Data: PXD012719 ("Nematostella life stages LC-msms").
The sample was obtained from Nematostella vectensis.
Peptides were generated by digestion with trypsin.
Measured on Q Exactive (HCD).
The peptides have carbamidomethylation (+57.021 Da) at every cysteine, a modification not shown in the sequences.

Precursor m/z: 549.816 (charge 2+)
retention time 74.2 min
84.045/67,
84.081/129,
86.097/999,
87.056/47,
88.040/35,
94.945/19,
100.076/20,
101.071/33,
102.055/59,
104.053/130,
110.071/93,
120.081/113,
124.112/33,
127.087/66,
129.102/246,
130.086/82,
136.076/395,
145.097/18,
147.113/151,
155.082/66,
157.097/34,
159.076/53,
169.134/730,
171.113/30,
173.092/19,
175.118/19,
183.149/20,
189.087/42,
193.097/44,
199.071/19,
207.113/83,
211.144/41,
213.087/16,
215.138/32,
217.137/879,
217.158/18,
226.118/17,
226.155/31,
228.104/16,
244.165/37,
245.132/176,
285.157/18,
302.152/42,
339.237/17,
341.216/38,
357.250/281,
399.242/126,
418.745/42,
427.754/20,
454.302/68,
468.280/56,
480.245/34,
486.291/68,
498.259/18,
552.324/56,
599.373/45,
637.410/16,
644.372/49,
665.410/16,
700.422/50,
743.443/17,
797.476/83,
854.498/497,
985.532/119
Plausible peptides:
1) IMGPTIEPIK [0.99]
Modified residues: none; Intensity explained: 66%; Cleavages seen: 8 of 9; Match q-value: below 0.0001; Protein match: Neurexin-4 (NEMVEDRAFT_v1g240263, A7RRW5); Position in protein: 1038-1047; Protein's organism: Nematostella vectensis; Neutral mass: 1097.617 Da
Explained peaks: 147.113 y1 +K, 357.250 y3 +PI, 486.291 y4 +E, 599.373 y5 +I, 700.422 y6 +T, 797.476 y7 +P, 399.242 y7++, 854.498 y8 +G, 427.754 y8++, 985.532 y9 +M, 245.132 b2 +IM, 302.152 b3 +G, 129.102 y1-H2O, 130.086 y1-NH3, 339.237 y3-H2O, 468.280 y4-H2O, 418.745 y8-H2O++, 217.137 a2, 127.087 int GP-CO, 155.082 int GP, 183.149 int PI-CO, 211.144 int PI, 215.138 int TI, 84.045 immonium E-H2O, 84.081 immonium K-NH3, 86.097 immonium L/I, 102.055 immonium E, 104.053 immonium M